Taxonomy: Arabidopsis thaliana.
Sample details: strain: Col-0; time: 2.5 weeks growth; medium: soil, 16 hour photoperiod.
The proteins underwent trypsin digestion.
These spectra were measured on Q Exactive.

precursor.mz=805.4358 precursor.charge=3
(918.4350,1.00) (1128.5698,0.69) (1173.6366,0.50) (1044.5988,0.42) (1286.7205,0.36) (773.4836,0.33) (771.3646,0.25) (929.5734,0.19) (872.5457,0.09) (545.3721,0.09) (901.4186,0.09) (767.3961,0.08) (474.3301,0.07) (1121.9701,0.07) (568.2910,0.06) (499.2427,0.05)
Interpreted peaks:
y4: 474.3301
y5 +A: 545.3721
y7 +DL: 773.4836
y8 +V: 872.5457
y9 +G: 929.5734
y10 +D: 1044.5988
y11 +E: 1173.6366
y12 +L: 1286.7205
b7: 771.3646
b8 +F: 918.4350
b10 +PL: 1128.5698
b8-NH3: 901.4186
b9-H2O++: 499.2427
Best candidate: KLDDNGQFPLLEDGVDLATIIK (0.90)
Modifications: none; Calculated mass: 2413.2741 Da; Share of listed intensity explained: 95%; Bond coverage: 10 of 21; Precursor neutral mass: 2413.286 Da